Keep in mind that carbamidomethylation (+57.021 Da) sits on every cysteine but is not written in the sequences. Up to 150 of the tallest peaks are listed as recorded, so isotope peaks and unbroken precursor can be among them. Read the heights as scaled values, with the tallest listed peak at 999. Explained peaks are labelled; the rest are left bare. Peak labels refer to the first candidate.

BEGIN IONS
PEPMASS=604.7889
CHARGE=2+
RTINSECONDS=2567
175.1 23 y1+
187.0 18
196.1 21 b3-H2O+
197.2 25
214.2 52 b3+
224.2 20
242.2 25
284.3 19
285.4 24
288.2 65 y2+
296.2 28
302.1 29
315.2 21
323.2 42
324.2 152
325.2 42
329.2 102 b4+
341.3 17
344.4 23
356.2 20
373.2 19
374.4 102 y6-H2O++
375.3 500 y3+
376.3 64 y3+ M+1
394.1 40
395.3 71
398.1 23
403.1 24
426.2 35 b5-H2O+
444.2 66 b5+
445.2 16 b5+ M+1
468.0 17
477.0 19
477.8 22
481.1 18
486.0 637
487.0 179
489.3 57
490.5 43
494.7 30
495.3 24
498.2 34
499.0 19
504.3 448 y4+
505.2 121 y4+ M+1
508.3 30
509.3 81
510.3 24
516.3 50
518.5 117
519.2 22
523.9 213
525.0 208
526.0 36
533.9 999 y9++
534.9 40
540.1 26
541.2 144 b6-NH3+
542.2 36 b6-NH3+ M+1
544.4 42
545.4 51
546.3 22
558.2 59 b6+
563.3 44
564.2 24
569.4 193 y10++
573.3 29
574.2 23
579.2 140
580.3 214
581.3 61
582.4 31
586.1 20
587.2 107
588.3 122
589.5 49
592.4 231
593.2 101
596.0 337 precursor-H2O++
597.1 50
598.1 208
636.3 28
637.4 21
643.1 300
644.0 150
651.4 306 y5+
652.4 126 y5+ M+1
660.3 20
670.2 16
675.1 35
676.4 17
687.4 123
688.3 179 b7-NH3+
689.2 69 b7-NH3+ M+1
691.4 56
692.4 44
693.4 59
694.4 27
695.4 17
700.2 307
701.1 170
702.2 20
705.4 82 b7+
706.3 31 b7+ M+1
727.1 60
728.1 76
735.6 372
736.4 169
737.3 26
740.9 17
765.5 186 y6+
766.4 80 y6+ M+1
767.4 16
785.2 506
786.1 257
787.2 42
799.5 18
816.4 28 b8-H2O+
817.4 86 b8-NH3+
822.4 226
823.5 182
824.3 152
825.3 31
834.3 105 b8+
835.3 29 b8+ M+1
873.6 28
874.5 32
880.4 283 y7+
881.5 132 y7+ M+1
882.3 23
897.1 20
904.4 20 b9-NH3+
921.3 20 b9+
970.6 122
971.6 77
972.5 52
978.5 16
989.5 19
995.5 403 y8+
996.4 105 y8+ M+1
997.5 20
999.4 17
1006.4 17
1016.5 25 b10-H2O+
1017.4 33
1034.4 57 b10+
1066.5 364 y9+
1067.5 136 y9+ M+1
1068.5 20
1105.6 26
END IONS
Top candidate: AAADDNFESLR - very strong, 99%
Elemental formula: C50H77N15O20
Precursor mass error: +13.5 ppm
Share of listed intensity explained: 43%
Cleavages seen: 10 of 10
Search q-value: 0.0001
Observed mass: 1207.563 Da

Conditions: Experimental condition: organism: Azotobacter chroococcum; strain: NCIMB 8003; material: cells. Digestion protease: trypsin. Which instrument and fragmentation? Orbitrap Fusion and CID. MS2 resolution: low (0.5 m/z tolerance).